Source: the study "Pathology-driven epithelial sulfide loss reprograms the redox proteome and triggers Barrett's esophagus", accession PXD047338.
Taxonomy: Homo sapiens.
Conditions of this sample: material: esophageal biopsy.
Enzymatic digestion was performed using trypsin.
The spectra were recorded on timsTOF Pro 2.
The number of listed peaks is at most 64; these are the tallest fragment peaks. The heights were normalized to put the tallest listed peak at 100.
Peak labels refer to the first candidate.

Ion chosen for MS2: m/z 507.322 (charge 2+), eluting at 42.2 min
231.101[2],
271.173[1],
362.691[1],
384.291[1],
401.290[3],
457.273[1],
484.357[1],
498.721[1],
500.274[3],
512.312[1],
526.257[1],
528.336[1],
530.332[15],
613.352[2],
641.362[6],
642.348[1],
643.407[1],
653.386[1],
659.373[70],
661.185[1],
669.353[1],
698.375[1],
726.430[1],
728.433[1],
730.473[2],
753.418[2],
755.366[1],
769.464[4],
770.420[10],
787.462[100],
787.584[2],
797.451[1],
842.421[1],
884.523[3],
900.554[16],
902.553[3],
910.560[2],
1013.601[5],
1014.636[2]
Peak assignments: 401.290 y3 | 530.332 y4 | 659.373 y5 | 787.462 y6 | 900.554 y7 | 613.352 b5 | 726.430 b6 | 271.173 y2-NH3 | 512.312 y4-H2O | 641.362 y5-H2O | 642.348 y5-NH3 | 769.464 y6-H2O | 500.274 internal-IKEE
Peptide call: LIKEELIR
Conf.: very high, 98%
PTMs: none
Molecular formula: C46H84N12O13
Bond coverage: 6 of 7
Measured neutral mass: 1012.629 Da
Order not fixed by the main ion series: I7-R8